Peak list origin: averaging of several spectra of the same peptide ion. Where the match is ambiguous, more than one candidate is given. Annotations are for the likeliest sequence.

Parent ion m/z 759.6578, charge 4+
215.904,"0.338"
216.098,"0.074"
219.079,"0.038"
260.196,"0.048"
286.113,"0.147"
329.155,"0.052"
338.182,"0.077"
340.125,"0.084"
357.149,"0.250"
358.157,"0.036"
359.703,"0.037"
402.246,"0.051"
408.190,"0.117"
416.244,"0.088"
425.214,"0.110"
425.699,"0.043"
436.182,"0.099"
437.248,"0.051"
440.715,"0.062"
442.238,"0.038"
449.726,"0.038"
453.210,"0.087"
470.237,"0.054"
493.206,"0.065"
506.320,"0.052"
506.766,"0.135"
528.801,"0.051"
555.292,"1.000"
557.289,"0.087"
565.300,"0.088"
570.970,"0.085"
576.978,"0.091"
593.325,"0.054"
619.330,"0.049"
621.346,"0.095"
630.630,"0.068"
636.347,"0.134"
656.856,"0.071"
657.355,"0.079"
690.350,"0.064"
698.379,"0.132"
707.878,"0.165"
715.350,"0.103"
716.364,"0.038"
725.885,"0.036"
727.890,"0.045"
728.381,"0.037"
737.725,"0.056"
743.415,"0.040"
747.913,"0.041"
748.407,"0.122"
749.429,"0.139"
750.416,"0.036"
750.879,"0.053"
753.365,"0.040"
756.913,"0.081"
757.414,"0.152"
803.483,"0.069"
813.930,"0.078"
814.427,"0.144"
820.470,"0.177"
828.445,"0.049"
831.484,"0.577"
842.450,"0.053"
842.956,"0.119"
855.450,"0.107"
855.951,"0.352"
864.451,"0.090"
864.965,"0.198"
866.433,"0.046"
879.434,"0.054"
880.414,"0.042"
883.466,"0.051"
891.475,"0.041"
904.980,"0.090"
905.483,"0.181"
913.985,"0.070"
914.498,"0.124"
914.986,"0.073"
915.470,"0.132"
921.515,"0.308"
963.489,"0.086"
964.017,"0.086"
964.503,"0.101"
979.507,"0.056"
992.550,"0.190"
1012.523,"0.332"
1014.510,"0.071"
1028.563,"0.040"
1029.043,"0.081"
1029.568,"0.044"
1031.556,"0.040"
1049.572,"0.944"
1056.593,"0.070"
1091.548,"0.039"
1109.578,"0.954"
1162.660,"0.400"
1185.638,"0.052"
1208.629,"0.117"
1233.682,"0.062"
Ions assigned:
mz,ion
260.196,y2
557.289,y4
715.350,y6
828.445,y7
915.470,y8
1012.523,y9
506.766,y9^2+
338.182,y9^3+
1109.578,y10
555.292,y10^2+
1208.629,y11
506.320,b4
621.346,b5
359.703,b6^2+
831.484,b7
416.244,b7^2+
1056.593,b10
528.801,b10^2+
1185.638,b11
593.325,b11^2+
657.355,b12^2+
707.878,b13^2+
757.414,b14^2+
814.427,b15^2+
864.965,b16^2+
576.978,b16^3+
914.498,b17^2+
964.017,b18^2+
449.726,y8-NH3^2+
1091.548,y10-H2O
748.407,b14-H2O^2+
855.951,b16-H2O^2+
905.483,b17-H2O^2+
803.483,a7
216.098,NT internal
565.300,PLPGAQ(deam) internal
716.364,y6 M+1
914.986,b17^2+ M+1
964.503,b18^2+ M+1
ID: LVHRDPLPGAQ(deam)QTVNTVVPPSLSAHC(cam)LK
Est. probability: 0.95
Other contenders: -
Monoisotopic mass: 3034.6022 Da
Bond coverage: 19 of 27
Protein match: Magnesium-transporting ATPase, P-type 1 (mgtA, P0ABB8)
Organism: Escherichia coli
Order not fixed by the main ion series: L1-R4, P8-A10, S23-A24, H25-C26, L27-K28

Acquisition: Sample organism: Escherichia coli. Ions fragmented via HCD.